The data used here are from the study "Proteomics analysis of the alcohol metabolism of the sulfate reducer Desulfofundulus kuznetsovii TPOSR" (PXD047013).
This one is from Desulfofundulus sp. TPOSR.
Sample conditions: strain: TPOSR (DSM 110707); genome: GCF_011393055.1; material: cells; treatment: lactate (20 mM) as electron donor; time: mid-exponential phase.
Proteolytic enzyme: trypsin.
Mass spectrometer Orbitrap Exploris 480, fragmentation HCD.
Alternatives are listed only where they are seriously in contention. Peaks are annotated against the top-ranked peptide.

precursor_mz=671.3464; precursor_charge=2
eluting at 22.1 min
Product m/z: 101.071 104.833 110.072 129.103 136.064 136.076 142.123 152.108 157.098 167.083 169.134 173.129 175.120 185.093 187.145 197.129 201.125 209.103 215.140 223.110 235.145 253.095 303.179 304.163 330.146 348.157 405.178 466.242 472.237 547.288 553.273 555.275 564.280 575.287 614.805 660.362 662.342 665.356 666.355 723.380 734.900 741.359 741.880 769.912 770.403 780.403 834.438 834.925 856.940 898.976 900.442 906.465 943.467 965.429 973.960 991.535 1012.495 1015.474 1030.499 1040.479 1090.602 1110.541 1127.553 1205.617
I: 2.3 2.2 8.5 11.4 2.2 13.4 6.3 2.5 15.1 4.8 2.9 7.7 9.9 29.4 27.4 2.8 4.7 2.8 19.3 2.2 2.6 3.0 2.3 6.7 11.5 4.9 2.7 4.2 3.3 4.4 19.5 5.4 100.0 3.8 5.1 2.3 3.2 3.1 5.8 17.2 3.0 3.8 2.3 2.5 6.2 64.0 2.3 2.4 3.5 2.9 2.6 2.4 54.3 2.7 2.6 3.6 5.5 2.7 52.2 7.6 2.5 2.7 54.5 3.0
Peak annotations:
175.120: y1 +R
303.179: y2 +Q
466.242: y3 +Y
553.273: y4 +S
666.355: y5 +I
723.380: y6 +G
780.403: y7 +G
943.467: y8 +Y
472.237: y8^2
1030.499: y9 +S
1127.553: y10 +P
564.280: y10^2
614.805: y11^2 +T
215.140: b2 +LT
1012.495: y9-H2O
555.275: y10-H2O^2
197.129: b2-H2O
187.145: a2
662.342: prec-H2O^2
157.098: int. PS-CO
167.083: int. PS-H2O
173.129: int. IS-CO
185.093: int. PS
201.125: int. IS
330.146: int. PSY-H2O
348.157: int. PSY
405.178: int. PSYG
575.287: int. PSYGGI
101.071: Q immonium
136.076: Y immonium
Likeliest peptide: LTPSYGGISYQR
Confidence: 0.99
Modified residues: none
Chemical formula: C60H92N16O19
Precursor error: +4.3 ppm
Share of listed intensity explained: 82%
Bonds covered: 11 of 11
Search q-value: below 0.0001
Measured neutral mass: 1340.678 Da